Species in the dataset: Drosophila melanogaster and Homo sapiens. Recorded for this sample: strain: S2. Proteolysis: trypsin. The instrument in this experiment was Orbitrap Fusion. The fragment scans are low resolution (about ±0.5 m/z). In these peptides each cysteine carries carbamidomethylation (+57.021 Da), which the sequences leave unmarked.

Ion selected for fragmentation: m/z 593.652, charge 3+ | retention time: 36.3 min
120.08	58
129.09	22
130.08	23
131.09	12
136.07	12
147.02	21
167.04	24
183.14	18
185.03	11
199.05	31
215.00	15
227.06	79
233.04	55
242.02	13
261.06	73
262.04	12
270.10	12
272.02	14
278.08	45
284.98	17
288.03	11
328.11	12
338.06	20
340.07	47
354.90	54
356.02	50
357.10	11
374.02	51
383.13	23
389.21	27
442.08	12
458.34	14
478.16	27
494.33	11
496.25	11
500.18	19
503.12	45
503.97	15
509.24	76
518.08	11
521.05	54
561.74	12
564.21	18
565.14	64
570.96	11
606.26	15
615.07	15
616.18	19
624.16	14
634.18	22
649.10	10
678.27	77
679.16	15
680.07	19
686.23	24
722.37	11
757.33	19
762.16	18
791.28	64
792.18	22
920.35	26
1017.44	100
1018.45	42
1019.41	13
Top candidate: EMIFLQPEILSTVMK
Estimated confidence: almost certain, 99%
Modified residues: none | Calculated mass: 1777.9358 Da | Intensity explained: 54% | Backbone bonds with an ion: 12 of 14 | Protein: Integrator complex subunit 1 (IntS1, Q9W1C5) | Protein positions: 406-420 | Neutral mass: 1777.934 Da | Residues whose order the peaks leave open: E1-M2, T12-V13
Peak identities: {"imm F": 120.08, "y1+": 147.02, "a2+": 233.04, "b2+": 261.06, "y2+": 278.08, "b3+": 374.02, "y4+": 478.16, "b4-H2O+": 503.12, "b4-H2O+ 13C": 503.97, "y9++": 509.24, "b4+": 521.05, "y5+": 565.14, "b5-H2O+": 616.18, "b5+": 634.18, "y6+": 678.27, "y6+ 13C": 679.16, "b6+": 762.16, "y7+": 791.28, "y7+ 13C": 792.18, "y8+": 920.35, "y9+": 1017.44, "y9+ 13C": 1018.45}